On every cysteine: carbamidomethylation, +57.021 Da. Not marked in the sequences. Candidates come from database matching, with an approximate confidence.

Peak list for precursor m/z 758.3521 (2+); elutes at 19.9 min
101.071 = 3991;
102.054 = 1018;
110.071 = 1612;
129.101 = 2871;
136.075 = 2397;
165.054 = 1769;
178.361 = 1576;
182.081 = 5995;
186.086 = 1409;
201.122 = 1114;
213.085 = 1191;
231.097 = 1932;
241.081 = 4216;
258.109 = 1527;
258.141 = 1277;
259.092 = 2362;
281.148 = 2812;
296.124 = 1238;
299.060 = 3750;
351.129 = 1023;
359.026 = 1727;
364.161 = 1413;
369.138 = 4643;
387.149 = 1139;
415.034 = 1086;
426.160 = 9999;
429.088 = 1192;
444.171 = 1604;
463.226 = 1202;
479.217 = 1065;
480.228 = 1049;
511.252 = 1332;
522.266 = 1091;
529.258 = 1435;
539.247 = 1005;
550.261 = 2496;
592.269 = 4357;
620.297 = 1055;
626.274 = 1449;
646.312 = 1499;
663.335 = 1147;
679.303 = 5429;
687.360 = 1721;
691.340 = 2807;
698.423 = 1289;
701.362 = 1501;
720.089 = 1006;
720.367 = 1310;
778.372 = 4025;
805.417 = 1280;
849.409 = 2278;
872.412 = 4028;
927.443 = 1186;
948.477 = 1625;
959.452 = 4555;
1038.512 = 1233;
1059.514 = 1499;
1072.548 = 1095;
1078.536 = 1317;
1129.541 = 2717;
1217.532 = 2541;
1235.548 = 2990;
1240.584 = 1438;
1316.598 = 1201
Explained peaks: 182.081 [y1+]; 281.148 [y2+]; 646.312 [y5+]; 872.412 [y7+]; 959.452 [y8+]; 480.228 [y8++]; 1129.541 [y10+]; 259.092 [b2+]; 387.149 [b3+]; 444.171 [b4+]; 1235.548 [b11+]; 1240.584 [y11-NH3+]; 620.297 [y11-H2O++]; 241.081 [b2-H2O+]; 369.138 [b3-H2O+]; 426.160 [b4-H2O+]; 539.247 [b5-H2O+]; 626.274 [b6-H2O+]; 1217.532 [b11-H2O+]; 1316.598 [b12-H2O+]; 102.054 [a1+]; 231.097 [a2+]; 186.086 [int QG]; 201.122 [int LS]; 258.109 [int EQ]; 364.161 [int PEH]; 463.226 [int PEHV]; 592.269 [int PEHVE]; 691.340 [int PEHVEV]; 101.071 [immonium Q]; 110.071 [immonium H]; 136.075 [immonium Y]
ID: EEQGLSPEHVEVY - 99%
Elemental formula: C66H98N16O25 | Mass error: +0.5 ppm | Intensity explained: 60% | Backbone bonds with an ion: 8 of 12 | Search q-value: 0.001 | Protein: Protamine-2 (PRM2, P04554) | Location: 32-44 | Precursor neutral mass: 1514.690 Da

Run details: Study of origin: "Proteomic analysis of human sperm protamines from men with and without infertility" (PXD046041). The sample comes from Homo sapiens. Hypotonic sperm lysis, reduction/alkylation, HCl acid extraction and TCA precipitation of protamines; SDS-PAGE protamine 1/2 bands digested with trypsin, chymotrypsin or elastase; nanoLC C18 30 min gradient, Orbitrap Fusion Lumos data-dependent MS/MS. Experimental condition: material: sperm; extract: acid-extracted protamines, gel bands of protamine 1 and 2. Proteins were subjected to digestion with chymotrypsin. Analysis was carried out on Orbitrap Fusion Lumos.